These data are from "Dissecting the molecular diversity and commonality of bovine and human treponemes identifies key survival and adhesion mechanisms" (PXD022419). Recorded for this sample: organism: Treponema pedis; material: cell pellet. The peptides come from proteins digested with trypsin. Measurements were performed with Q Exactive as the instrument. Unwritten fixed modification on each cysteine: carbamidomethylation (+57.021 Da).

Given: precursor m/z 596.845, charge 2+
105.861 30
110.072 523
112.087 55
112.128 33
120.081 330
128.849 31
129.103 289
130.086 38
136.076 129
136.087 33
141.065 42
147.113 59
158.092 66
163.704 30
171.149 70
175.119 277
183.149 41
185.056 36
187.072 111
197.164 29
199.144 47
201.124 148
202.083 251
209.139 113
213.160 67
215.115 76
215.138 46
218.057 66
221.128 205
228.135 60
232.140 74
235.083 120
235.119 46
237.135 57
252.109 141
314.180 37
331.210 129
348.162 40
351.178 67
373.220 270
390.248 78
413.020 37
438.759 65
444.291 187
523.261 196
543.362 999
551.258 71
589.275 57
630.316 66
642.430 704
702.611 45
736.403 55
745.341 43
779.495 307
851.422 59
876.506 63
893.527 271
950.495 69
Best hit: ADINHVVLVGR
Probability: 0.99
Not ruled out: nothing close
Calculated mass: 1191.6724 Da
Matched intensity: 64%
Residues the ladder does not order: A1-D2
Ion assignments:
m/z 543.36: y5
m/z 642.43: y6
m/z 110.07: H immonium
m/z 779.50: y7
m/z 175.12: y1
m/z 893.53: y8
m/z 523.26: a5
m/z 444.29: y4
m/z 252.11: internal-NH
m/z 331.21: y3
m/z 209.14: internal-HV-CO
m/z 187.07: b2
m/z 390.25: y7 2+
m/z 215.12: y2-NH3
m/z 232.14: y2
m/z 551.26: b5
m/z 171.15: internal-VV-CO
m/z 213.16: internal-VL
m/z 351.18: internal-NHV
m/z 158.09: y1-NH3
m/z 438.76: y8-NH3 2+
m/z 876.51: y8-NH3
m/z 228.14: internal-IN
m/z 237.14: internal-HV
m/z 112.09: R-NH3 immonium
m/z 199.14: internal-VV
m/z 314.18: y3-NH3